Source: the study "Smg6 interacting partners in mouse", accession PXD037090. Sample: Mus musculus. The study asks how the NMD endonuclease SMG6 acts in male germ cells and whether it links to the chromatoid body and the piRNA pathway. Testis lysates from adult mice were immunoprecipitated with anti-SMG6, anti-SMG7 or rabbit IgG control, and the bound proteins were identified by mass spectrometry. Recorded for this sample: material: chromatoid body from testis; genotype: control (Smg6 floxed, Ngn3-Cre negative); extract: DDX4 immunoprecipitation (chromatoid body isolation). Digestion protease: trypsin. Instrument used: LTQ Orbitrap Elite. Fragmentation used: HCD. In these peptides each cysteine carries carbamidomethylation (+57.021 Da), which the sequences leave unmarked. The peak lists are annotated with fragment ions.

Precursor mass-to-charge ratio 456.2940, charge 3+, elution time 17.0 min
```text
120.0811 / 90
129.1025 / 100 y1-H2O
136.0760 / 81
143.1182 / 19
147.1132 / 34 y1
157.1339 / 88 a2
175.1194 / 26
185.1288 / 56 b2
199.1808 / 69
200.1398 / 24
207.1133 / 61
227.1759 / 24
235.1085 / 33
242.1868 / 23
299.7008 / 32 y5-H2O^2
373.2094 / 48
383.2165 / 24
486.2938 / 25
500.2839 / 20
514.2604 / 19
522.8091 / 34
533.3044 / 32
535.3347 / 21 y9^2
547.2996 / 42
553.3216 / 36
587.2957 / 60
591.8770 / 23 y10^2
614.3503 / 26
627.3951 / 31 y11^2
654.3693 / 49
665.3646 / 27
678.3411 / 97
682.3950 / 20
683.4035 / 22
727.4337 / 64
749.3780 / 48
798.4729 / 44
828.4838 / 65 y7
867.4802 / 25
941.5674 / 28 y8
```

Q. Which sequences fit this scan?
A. {"LAIKLPDEKIVK": "confident, 99%"}

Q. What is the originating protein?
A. ATP-dependent 6-phosphofructokinase, platelet type (Pfkp, Q9WUA3), residues 396 to 407.